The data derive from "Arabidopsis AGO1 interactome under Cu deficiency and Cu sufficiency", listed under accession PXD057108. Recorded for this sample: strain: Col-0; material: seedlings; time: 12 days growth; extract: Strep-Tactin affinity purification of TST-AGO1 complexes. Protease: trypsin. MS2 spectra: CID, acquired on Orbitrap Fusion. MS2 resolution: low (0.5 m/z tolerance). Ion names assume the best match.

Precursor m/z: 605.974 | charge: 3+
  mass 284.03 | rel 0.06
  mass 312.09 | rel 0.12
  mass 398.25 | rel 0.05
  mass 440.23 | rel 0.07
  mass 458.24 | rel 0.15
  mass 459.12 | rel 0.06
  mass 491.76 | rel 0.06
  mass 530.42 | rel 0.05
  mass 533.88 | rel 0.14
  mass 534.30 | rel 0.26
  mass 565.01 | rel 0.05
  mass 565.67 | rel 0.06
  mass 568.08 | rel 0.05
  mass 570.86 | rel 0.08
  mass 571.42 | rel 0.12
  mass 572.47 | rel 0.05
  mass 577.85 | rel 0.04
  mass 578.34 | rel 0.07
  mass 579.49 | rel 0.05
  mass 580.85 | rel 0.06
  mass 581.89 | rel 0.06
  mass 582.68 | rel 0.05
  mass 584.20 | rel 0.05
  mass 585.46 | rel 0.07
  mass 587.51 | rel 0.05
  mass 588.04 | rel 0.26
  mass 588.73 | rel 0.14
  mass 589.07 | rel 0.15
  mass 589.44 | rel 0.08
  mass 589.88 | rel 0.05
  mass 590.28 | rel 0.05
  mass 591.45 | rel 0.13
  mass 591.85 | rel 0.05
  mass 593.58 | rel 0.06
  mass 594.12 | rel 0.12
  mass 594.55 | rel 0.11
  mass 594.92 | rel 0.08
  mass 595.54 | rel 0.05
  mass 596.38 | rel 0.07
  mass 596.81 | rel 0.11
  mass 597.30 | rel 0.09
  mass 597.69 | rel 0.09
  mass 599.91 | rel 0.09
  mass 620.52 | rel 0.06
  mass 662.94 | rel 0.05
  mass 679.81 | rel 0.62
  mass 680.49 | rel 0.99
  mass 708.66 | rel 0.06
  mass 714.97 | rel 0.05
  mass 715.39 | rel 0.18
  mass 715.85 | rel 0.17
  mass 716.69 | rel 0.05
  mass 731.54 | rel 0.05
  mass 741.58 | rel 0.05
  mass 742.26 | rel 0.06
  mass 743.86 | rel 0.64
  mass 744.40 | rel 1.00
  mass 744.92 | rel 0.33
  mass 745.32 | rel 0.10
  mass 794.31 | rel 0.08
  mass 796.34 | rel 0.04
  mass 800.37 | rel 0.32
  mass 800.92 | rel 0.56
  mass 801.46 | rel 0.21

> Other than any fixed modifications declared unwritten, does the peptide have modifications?
Yes, this peptide carries oxidation on M15.

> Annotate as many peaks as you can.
{"y2 +HR": 312.09, "y6": 742.26, "y13²⁺": 715.39, "y14²⁺ +G": 743.86, "y15²⁺ +L": 800.92, "y15³⁺": 534.30, "b5": 458.24, "b5-H2O": 440.23, "y12²⁺ or b14²⁺": 679.81}

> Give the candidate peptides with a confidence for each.
DTLGAPLGDAYGLLM(ox)HR (prob. 98%)